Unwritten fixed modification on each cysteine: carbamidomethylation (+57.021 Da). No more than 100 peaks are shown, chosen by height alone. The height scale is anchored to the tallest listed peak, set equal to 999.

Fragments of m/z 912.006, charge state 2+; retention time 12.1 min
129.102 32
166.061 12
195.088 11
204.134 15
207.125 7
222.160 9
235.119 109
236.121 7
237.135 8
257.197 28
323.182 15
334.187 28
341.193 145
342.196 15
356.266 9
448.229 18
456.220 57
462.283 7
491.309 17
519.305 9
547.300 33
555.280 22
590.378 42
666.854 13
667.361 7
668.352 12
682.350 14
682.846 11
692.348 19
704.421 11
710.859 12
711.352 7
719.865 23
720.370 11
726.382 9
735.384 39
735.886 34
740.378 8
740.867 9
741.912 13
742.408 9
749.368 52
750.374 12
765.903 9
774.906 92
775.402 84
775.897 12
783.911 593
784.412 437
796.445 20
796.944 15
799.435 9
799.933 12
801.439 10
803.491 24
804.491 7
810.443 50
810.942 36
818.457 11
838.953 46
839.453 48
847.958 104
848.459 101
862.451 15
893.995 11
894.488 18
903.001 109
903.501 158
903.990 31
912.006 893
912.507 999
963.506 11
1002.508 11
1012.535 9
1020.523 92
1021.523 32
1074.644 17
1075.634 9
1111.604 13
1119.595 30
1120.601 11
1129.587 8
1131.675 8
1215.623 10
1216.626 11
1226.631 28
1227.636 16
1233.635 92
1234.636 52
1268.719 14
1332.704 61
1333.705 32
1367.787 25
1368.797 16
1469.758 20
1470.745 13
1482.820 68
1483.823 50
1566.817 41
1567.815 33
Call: KKPHVNVGTIGHVDHGK
How sure: 99%
Chemical formula: C80H131N27O22 | Calculated mass: 1821.9962 Da | Share of listed intensity explained: 94% | Protein's organism: Photorhabdus laumondii
Ion assignments:
- 129.102: y1-H2O
- 195.088: int GH
- 204.134: y2
- 207.125: int PH-CO
- 235.119: int PH
- 236.121: int PH M+1
- 237.135: int HV
- 257.197: b2
- 323.182: y3-H2O
- 334.187: int PHV
- 341.193: y3
- 342.196: y3 M+1
- 448.229: int PHVN
- 456.220: y4
- 462.283: int KPHV
- 491.309: b4
- 547.300: int PHVNV
- 590.378: b5
- 666.854: y13++
- 667.361: y13++ M+1
- 692.348: y6
- 704.421: b6
- 726.382: y14-H2O++
- 735.384: y14++
- 735.886: y14++ M+1
- 741.912: b14++
- 742.408: b14++ M+1
- 749.368: y7
- 750.374: y7 M+1
- 774.906: y15-H2O++
- 775.402: y15-H2O++ M+1
- 775.897: y15-H2O++ M+2
- 783.911: y15++
- 784.412: y15++ M+1
- 801.439: b15-H2O++
- 803.491: b7
- 804.491: b7 M+1
- 810.443: b15++
- 810.942: b15++ M+1
- 838.953: b16++
- 839.453: b16++ M+1
- 847.958: y16++
- 848.459: y16++ M+1
- 862.451: y8
- 903.001: p-H2O++
- 903.501: p-NH3++
- 903.990: p-NH3++ M+1
- 912.006: p++
- 912.507: p++ M+1
- 963.506: y9
- 1002.508: y10-H2O
- 1020.523: y10
- 1021.523: y10 M+1
- 1074.644: b10
- 1075.634: b10 M+1
- 1119.595: y11
- 1120.601: y11 M+1
- 1215.623: y12-H2O
- 1216.626: y12-H2O M+1
- 1233.635: y12
- 1234.636: y12 M+1
- 1268.719: b12
- 1332.704: y13
- 1333.705: y13 M+1
- 1367.787: b13
- 1368.797: b13 M+1
- 1469.758: y14
- 1470.745: y14 M+1
- 1482.820: b14
- 1483.823: b14 M+1
- 1566.817: y15
- 1567.815: y15 M+1

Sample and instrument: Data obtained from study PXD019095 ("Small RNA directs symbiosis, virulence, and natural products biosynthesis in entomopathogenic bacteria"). In terms of species, the sample is from Photorhabdus laumondii. The study examines how the Hfq-dependent small RNA ArcZ controls specialized metabolite production in entomopathogenic bacteria by base-pairing with the mRNA of the repressor HexA. Label-free proteomics of bacterial cell pellets was used alongside transcriptomics to describe the regulon. The peptides result from digestion with trypsin. The experiment used Q Exactive as its mass spectrometer.